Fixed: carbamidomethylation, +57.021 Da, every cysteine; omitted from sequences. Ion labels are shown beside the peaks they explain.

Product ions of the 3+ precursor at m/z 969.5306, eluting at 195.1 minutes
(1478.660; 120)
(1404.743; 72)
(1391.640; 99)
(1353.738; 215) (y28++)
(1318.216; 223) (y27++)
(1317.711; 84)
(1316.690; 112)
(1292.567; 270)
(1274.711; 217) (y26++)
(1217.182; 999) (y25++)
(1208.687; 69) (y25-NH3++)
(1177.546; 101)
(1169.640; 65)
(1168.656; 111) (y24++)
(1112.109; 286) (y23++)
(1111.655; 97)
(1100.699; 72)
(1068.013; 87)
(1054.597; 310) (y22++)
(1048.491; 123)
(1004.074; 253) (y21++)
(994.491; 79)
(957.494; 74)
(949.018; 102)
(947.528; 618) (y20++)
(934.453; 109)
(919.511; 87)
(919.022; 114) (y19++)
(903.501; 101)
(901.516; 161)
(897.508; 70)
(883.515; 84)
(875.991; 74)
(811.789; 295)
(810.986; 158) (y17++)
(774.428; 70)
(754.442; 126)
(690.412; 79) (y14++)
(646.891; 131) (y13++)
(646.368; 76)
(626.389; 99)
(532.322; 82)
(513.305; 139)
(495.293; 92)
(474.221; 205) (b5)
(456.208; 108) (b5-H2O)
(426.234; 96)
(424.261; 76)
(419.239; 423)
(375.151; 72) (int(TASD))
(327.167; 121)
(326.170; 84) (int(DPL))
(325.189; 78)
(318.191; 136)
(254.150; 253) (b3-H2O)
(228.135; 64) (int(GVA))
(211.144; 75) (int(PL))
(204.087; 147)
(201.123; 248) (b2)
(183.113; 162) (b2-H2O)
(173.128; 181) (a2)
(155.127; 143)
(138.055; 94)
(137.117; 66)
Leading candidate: VTASDPLDTLGSEGALSPGGVASLLRLPRG, probable
Molecular formula: C125H212N36O43; Theoretical neutral mass: 2905.5509 Da; Error: +6.6 ppm; Intensity explained: 53%; Bonds covered: 13 of 29; Observed mass: 2905.570 Da; Residues whose order the peaks leave open: V1-T2, S12-E13, G14-L16, P18-G30

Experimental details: Taxon: Homo sapiens. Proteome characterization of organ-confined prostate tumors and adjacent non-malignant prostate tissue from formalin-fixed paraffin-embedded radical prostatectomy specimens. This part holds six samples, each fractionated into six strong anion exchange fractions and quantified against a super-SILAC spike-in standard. Peptides were fragmented with HCD.